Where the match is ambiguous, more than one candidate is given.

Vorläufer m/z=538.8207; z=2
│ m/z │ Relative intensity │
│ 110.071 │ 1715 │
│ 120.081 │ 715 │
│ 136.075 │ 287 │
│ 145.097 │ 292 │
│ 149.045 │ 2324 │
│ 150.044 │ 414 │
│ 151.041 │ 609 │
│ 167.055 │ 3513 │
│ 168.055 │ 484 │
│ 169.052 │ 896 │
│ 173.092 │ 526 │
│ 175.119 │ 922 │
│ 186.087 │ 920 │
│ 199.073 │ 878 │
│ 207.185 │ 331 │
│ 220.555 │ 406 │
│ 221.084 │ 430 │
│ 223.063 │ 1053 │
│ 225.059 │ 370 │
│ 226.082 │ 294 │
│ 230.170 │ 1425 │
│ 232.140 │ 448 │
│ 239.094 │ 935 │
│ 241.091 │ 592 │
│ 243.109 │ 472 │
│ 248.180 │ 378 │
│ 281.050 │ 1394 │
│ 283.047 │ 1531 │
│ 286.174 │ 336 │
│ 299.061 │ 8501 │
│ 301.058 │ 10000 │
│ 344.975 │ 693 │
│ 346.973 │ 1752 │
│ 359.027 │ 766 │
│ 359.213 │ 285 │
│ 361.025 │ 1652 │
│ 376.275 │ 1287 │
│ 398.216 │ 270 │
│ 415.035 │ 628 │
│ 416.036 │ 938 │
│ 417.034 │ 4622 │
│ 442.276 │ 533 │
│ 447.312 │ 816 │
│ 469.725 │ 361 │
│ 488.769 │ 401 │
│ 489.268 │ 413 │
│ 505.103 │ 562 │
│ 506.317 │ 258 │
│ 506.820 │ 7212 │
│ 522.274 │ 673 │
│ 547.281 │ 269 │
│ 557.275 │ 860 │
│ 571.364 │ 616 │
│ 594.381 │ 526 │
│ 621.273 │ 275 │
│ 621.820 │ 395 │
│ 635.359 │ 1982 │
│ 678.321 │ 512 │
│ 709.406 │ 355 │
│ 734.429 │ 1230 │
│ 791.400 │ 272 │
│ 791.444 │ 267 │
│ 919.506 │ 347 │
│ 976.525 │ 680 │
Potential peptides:
* (tmt)-LIDM(ox)IAR [85%]
Precursor mass error: +0.5 ppm
Intensity explained: 14%
Bonds covered: 2 of 6
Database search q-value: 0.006
From protein: Adenine DNA glycosylase (mutY, A0ABX6NHL4)
Protein positions: 352-358
Species: Oceanidesulfovibrio marinus
Order not fixed by the main ion series: L1-D3, M4-A6
What each peak is:
- 175.119: y1
- 230.170: cleaved tag
- 442.276: y4-CH4SO
- 506.820: prec-CH4SO^2
- 571.364: b3

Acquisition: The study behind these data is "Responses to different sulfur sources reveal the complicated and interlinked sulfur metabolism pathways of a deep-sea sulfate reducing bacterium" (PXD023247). Organism(s): Oceanidesulfovibrio marinus. Sample conditions: run type: fraction series; strain: CS1; material: cells. Proteolytic enzyme: trypsin. Note that the data were acquired on Q Exactive Plus with HCD fragmentation.